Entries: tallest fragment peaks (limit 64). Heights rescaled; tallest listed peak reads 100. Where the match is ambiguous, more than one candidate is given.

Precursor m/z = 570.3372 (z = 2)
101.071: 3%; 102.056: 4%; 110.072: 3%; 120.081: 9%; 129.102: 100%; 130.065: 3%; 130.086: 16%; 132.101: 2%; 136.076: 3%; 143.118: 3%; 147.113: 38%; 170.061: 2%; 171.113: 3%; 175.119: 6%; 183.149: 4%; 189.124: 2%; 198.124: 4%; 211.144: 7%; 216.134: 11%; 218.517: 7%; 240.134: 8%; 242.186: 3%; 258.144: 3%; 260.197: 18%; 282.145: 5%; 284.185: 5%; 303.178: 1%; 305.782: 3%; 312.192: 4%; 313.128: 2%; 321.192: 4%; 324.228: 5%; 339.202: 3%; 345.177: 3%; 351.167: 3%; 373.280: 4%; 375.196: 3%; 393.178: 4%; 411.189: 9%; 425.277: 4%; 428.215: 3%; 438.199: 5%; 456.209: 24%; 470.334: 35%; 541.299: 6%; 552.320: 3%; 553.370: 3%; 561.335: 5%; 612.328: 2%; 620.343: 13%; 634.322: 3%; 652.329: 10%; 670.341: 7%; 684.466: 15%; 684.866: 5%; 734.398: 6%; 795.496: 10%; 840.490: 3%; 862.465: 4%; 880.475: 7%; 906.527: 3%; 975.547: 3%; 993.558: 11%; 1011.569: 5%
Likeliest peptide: SKEQ(-17.03)LTPLIK
How sure: highly likely
Formula: C52H90N12O16; Precursor error: +0.1 ppm; Matched intensity: 75%; Bonds covered: 7 of 9; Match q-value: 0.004; Taxon: Homo sapiens; Order taken from the database: S1-K2, L5-T6
Assignments: y1-H2O+ = 129.102; y1+ = 147.113; y4+ = 470.334; b4+ = 456.209; y2+ = 260.197; y1-NH3+ = 130.086; y6+ = 684.466; b9+ = 993.558; b2+ = 216.134; y7+ = 795.496; b6-H2O+ = 652.329; int. KE-H2O = 240.134; int. PL = 211.144; b8+ = 880.475; b6+ = 670.341; precursor-H2O++ = 561.335; int. PLI = 324.228; b4-H2O+ = 438.199; b2-H2O+ = 198.124; b8-H2O+ = 862.465; imm(E) = 102.056; int. LTPL = 425.277; y3+ = 373.280; int. LTP = 312.192; int. PL-CO = 183.149; a4+ = 428.215; b9-H2O+ = 975.547; y2-H2O+ = 242.186; y8-H2O+ = 906.527; y5-H2O+ = 553.370; int. KE = 258.144; b7-H2O++ = 375.196; b3+ = 345.177

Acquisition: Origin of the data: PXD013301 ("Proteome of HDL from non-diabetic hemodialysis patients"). Source organism: Homo sapiens. The sample: material: HDL from plasma; clinical group: healthy control (potential kidney donor). Protein digestion was performed with trypsin. The instrument used was Q Exactive.